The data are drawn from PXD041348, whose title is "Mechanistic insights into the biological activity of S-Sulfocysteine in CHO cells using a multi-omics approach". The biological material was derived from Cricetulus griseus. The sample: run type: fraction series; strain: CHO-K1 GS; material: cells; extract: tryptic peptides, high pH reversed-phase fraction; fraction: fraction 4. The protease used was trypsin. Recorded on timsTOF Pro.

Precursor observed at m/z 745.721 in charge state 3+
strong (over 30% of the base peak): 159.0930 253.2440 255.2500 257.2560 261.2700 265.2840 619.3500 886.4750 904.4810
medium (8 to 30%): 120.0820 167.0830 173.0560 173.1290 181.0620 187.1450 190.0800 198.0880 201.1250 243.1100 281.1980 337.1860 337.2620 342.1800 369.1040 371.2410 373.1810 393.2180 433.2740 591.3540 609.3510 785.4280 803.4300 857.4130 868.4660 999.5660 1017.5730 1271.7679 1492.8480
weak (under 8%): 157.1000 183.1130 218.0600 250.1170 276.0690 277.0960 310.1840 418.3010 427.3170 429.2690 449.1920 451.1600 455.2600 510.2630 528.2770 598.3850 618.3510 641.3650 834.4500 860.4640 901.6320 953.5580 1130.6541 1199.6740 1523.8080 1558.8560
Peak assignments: 159.09 Imm-W; 173.06 y2-NH3; 190.08 y2; 433.27 b2; 455.26 int. QNVI; 591.35 a3; 619.35 b3; 785.43 b5-H2O; 803.43 b5; 886.48 b6-H2O; 904.48 b6; 999.57 b7-H2O; 1017.57 b7; 1130.65 b8; 1199.67 b9-H2O; 1558.86 b12
Best candidate: [TMTpro]-GAWPSTLLSVQNVIDC[Carbamidomethyl]GN (90%)
Mods: a TMTpro tag on the N-terminus and carbamidomethylation on C16; Molecular formula: C91[13C]7H156N24[15N]2O31S; Calculated monoisotopic mass: 2234.1326 Da; Source protein: Cathepsin Z (ctsz, Q9EPP7); Location: 113-130; Peptide ends: one end was not made by the enzyme